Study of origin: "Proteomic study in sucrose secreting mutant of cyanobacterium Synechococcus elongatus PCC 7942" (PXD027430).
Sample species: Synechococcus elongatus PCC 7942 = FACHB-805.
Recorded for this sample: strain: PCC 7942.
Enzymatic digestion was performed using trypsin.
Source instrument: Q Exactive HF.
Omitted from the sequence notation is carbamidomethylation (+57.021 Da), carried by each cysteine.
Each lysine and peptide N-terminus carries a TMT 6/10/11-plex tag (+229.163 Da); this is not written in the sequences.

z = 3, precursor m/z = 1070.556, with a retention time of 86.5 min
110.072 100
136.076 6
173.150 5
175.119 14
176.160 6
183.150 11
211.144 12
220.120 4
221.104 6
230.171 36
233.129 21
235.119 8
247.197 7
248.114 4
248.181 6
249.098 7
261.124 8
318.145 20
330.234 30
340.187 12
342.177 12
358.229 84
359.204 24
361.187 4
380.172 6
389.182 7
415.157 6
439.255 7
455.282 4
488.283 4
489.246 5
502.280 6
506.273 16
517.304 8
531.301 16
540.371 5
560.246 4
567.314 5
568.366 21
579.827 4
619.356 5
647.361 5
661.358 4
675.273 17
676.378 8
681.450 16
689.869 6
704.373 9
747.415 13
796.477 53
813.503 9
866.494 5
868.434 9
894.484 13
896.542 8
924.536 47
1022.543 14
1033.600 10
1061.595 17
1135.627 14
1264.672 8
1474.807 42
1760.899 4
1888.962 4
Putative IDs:
1) QPLLDQHPYGAGNDPLEIQFGAIFPSR [99%]
Mods: only the fixed ones | Chemical formula: C144[13C]4H222N37[15N]O42 | Explained intensity: 87% | Backbone bonds with an ion: 21 of 26 | Order taken from the database: G12-D14, P15-L16, G21-A22, P25-S26
Ions assigned:
110.072 → imm. H
358.229 → b1
796.477 → b5
924.536 → b6
1474.807 → y13
230.171 → intact tag
330.234 → a1
359.204 → y3
233.129 → internal-PY-CO
568.366 → b3
318.145 → internal-PYG
1061.595 → b7
506.273 → y4
531.301 → b7++
681.450 → b4
1135.627 → y10
175.119 → y1
1022.543 → y9
747.415 → y7
894.484 → y8
342.177 → y3-NH3
340.187 → internal-PLE
211.144 → internal-PL
183.150 → internal-PL-CO
1033.600 → a7
868.434 → b14++
704.373 → internal-PLLDQH
235.119 → internal-HP
261.124 → internal-PY
896.542 → a6
1264.672 → y11
439.255 → internal-PLLD
389.182 → internal-PYGA
136.076 → imm. Y
689.869 → b10++
540.371 → a3
619.356 → y5
489.246 → y4-NH3
567.314 → internal-PLLDQ
455.282 → b2
560.246 → internal-PYGAGN
661.358 → b9++
1888.962 → y18
579.827 → b8++
1760.899 → y16